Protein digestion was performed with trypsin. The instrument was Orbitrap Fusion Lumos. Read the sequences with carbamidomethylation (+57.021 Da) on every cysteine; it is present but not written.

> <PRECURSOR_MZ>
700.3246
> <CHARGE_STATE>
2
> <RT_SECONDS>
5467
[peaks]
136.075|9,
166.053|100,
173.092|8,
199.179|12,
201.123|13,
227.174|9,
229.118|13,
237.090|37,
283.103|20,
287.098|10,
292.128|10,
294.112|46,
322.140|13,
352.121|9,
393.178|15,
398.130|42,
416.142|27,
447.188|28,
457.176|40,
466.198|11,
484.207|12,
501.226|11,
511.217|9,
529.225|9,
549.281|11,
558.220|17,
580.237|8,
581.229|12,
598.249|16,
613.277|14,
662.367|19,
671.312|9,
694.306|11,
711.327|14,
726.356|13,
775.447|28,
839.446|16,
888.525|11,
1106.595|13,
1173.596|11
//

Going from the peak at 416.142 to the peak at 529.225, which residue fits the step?
The difference is 113.083, which corresponds to leucine or isoleucine (L/I), residue mass 113.084.

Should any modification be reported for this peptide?
Yes, the peptide has oxidation on M13.

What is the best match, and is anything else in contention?
EGNDISIITYGAM[+15.9949], near certain, 99%

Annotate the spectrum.
immonium Y 136.075, y1 166.053, y2-CH4SO 173.092, internal-II-CO 199.179, internal-IS 201.123, internal-II 227.174, internal-DI 229.118, y2 237.090, b3-H2O 283.103, internal-GND 287.098, internal-YGA 292.128, y3 294.112, internal-TYG 322.140, y4-CH4SO 393.178, b4-H2O 398.130, b4 416.142, y4 457.176, b5-H2O 511.217, b5 529.225, y5 558.220, b6-H2O 598.249, y6 671.312, b7-H2O 711.327

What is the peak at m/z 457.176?
Ion: y4. m/z: 457.176. Corresponds to the last 4 residues (YGAM), charge 1+.

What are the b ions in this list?
b4 and b5.

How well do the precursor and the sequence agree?
+0.7 ppm, based on a calculated m/z of 700.3241.

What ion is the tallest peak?
m/z 166.053, ion y1, the last residue (M), charge 1+.